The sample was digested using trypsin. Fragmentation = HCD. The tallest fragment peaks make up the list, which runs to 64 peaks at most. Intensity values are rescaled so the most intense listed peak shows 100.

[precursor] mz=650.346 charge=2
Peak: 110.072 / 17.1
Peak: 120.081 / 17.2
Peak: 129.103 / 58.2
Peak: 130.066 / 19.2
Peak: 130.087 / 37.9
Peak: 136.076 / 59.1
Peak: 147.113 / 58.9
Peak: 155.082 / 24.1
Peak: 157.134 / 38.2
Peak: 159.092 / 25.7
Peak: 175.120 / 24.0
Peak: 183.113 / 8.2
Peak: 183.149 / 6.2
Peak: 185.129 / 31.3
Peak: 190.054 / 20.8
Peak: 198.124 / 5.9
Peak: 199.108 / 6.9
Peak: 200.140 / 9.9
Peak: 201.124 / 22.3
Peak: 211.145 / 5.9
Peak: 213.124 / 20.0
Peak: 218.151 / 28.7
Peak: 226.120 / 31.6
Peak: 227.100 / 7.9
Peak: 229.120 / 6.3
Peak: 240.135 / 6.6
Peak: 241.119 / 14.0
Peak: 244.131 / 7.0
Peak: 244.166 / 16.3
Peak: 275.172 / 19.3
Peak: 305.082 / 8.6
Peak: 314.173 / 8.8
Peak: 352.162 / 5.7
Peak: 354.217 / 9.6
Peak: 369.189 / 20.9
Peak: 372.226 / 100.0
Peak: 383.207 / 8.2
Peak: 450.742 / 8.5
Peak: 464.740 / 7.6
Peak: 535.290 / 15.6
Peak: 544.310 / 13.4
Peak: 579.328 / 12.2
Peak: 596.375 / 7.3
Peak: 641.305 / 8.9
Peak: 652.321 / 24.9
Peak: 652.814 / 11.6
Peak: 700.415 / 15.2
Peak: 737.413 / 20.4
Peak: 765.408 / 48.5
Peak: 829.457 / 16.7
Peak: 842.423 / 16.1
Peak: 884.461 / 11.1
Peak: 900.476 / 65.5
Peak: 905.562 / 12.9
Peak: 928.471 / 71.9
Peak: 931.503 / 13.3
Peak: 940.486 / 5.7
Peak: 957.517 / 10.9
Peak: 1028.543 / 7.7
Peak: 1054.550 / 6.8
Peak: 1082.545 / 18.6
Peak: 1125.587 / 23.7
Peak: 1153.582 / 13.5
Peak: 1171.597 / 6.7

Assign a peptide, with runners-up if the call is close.
#1 PDRPLWYPGAK [99%]

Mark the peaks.
129.103: y1-H2O
130.087: y1-NH3
136.076: Imm-Y
147.113: y1
155.082: int(PG)
159.092: Imm-W
183.149: int(PL-CO)
200.140: y2-H2O
201.124: y2-NH3
211.145: int(PL)
218.151: y2
226.120: int(PGA)
275.172: y3
352.162: b3-NH3
354.217: y4-H2O
369.189: b3
372.226: y4
383.207: b6^2+
464.740: b7^2+
535.290: y5
544.310: y9^2+
579.328: b5
737.413: a6
765.408: b6
900.476: a7
928.471: b7
931.503: y8
1054.550: a9
1082.545: b9
1125.587: a10
1153.582: b10